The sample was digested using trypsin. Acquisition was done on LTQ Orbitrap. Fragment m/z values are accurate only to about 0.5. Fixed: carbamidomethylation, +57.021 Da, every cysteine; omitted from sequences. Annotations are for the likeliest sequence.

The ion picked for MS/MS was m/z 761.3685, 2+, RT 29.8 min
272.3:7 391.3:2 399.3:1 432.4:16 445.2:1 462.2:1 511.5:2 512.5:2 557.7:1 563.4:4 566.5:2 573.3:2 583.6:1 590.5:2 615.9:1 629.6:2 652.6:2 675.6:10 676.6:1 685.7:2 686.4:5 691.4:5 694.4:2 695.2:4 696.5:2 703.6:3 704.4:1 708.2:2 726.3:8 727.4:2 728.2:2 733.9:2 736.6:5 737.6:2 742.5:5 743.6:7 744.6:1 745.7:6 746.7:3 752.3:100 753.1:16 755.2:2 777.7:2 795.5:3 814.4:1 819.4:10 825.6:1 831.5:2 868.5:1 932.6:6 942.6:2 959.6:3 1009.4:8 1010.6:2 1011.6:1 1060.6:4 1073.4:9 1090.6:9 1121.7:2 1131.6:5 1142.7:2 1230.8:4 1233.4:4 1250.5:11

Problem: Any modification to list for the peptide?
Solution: No reportable modification.

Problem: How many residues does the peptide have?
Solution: A total of 12 residues.

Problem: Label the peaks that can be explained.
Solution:
272.3 → y2
391.3 → b3
432.4 → y3
563.4 → y4
566.5 → y9++
573.3 → b5-NH3
675.6 → a6
686.4 → b6-NH3
691.4 → y5
703.6 → b6
704.4 → b6 M+1
752.3 → prec-H2O++
819.4 → y6
831.5 → b7
932.6 → y7
942.6 → b8-NH3
959.6 → b8
1060.6 → y8
1073.4 → b9-NH3
1090.6 → b9
1131.6 → y9
1230.8 → y10
1250.5 → b10

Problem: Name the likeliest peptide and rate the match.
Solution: QYVAQLQQMCPR (very strong, 99%)

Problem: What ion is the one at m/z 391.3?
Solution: The peak at m/z 391.3 is assigned to b3, which represents the first 3 residues (QYV), charge 1+.